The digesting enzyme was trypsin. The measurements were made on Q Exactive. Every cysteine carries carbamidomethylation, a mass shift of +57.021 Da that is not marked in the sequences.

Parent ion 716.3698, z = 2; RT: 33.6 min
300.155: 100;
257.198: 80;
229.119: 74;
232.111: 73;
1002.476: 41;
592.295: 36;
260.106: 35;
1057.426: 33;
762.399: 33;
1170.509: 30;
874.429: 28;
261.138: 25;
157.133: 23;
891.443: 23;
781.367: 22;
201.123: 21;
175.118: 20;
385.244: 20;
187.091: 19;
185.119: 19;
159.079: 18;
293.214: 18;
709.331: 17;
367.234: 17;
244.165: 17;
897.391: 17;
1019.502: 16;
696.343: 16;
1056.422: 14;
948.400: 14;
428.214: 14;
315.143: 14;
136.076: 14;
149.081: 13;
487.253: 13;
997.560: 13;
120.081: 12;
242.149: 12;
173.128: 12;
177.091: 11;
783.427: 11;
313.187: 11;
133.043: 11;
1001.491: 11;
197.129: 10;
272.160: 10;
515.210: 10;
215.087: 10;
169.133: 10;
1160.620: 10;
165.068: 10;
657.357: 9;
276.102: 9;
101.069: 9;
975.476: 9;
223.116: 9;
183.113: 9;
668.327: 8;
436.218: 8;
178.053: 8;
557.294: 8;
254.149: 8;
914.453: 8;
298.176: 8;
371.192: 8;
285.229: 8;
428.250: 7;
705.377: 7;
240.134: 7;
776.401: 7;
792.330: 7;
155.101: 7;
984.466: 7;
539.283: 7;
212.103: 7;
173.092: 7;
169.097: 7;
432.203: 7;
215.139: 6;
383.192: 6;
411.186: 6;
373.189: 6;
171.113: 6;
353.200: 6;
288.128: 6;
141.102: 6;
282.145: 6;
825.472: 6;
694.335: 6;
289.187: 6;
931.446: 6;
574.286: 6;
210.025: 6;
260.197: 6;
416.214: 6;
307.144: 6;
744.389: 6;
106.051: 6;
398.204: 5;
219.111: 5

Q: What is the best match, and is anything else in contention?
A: LDAIQEGIKEGTAS (confident, 99%)

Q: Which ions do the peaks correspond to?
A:
* 106.051 = y1+
* 201.123 = a2+
* 229.119 = b2+
* 272.160 = a3+
* 282.145 = b3-H2O+
* 300.155 = b3+
* 313.187 = int AIQ
* 371.192 = int IQE
* 373.189 = y8-NH3++
* 416.214 = int KEGT
* 428.214 = int DAIQ
* 428.250 = int EGIK
* 574.286 = y6-H2O+
* 592.295 = y6+
* 705.377 = y7+
* 744.389 = y8-H2O+
* 762.399 = y8+
* 891.443 = y9+
* 1001.491 = y10-H2O+
* 1002.476 = y10-NH3+
* 1019.502 = y10+

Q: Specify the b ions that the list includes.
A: b2 and b3.

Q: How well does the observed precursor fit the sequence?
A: Theory gives m/z 716.3699; the error is then -0.2 ppm.

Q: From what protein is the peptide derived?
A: ATP synthase epsilon chain, chloroplastic (atpE, Q6YXR2, Physcomitrium patens), residues 127 to 140.